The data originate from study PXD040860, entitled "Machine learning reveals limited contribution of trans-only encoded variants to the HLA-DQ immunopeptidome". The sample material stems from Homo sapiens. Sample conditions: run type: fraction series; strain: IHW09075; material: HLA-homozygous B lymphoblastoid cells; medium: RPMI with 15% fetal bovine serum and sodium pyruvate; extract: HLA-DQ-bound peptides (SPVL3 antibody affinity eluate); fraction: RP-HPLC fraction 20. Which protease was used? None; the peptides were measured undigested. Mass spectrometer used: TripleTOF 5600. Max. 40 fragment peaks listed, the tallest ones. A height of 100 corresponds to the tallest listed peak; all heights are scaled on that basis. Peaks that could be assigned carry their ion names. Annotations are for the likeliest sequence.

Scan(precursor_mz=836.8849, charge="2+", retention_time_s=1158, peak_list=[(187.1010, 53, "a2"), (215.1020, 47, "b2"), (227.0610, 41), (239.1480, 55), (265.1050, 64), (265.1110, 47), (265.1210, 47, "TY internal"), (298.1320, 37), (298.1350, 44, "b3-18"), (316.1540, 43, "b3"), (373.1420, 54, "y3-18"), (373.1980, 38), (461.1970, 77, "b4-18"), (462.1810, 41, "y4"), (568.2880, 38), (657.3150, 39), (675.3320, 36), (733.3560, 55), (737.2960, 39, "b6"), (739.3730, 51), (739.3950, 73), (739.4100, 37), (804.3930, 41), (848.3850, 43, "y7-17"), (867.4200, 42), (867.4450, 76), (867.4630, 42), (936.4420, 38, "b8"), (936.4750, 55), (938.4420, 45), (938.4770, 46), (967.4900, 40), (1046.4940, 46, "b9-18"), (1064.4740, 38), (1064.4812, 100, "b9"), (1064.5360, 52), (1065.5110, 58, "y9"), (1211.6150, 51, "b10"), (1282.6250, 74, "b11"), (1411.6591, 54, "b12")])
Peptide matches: {"DVTYEEAKQFAEEN": "99%"}
Calculated monoisotopic mass: 1671.7264 Da; Explained intensity: 46%; Cleavages seen: 9 of 13; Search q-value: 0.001; From protein: Ras-related protein Rab-14 (RAB14, P61106); Location: 133-146; Organism: Homo sapiens; Neutral mass: 1671.755 Da